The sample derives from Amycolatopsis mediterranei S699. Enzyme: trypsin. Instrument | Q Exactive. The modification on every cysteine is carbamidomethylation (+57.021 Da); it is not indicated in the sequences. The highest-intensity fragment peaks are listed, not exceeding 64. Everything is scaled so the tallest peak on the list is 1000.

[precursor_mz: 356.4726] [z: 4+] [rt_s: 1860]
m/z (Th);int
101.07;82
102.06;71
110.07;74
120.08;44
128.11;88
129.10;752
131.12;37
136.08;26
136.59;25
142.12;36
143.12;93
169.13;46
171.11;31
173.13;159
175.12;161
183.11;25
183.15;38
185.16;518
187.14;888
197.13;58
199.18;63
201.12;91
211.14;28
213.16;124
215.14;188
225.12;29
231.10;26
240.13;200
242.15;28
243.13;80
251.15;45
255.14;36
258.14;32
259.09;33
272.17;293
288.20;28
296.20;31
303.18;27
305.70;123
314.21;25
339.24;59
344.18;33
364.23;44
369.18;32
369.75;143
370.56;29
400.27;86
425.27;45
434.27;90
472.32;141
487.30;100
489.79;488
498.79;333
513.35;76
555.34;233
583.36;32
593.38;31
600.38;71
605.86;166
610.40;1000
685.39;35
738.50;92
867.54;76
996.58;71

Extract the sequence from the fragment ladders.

Taking the precursor at m/z 356.4726 with its charge of 4+, we get a neutral mass of 1421.861 Da.

Series: y; read from: C-terminus; start: water plus a proton (19.018):
y1 175.12: +156.10 = R
y2 272.17: +97.05 = P
y3 400.27: +128.10 = K
y4 513.35: +113.08 = L/I
y5 610.40: +97.05 = P
y6 738.50: +128.10 = K
y7 867.54: +129.04 = E
y8 996.58: +129.04 = E
Difference between MH+ and the last y ion: 426.29 = a gap that this step does not resolve

From the N-terminus, the b series, with one proton (1.007) as its origin:
b2 213.16: +212.15 = a gap that may be L/I + V (this step gives no order)
b3 314.21: +101.05 = T

Joining the ladders at b 314.21 and y 996.58: 113.09 = L/I

Putting the steps together: <gap 212.15>TLEEKPLKPR. This is not a full sequence. Any L could be I.

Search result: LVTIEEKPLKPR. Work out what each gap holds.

212.15: LV, 212.152 by calculation
Its calculated mass is 1421.861 Da, and the precursor gives 1421.861.

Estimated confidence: almost certain
Annotated peaks: y5 = 610.40; int. TI-28 = 187.14; a2 = 185.16; y8-18^2+ = 489.79; y8^2+ = 498.79; y2 = 272.17; y9^2+ = 555.34; int. EK-18 = 240.13; int. TI = 215.14; y10^2+ = 605.86; y1 = 175.12; int. VT-28 = 173.13; y6^2+ = 369.75; b2 = 213.16; y5^2+ = 305.70; y6 = 738.50; int. VT = 201.12; y7^2+ = 434.27; y3 = 400.27; int. IE = 243.13; y7 = 867.54; y4 = 513.35; y8 = 996.58; immonium E = 102.06; int. KPL = 339.24; int. TI-18 = 197.13; y7-18^2+ = 425.27; int. PL-28 = 183.15; y2-17 = 255.14; int. EE = 259.09; int. TIE = 344.18; int. EK = 258.14; b3-18 = 296.20; y5-17 = 593.38; y9^3+ = 370.56; int. IE-18 = 225.12; int. PL = 211.14; int. EE-28 = 231.10; b3 = 314.21; y2^2+ = 136.59; int. VT-18 = 183.11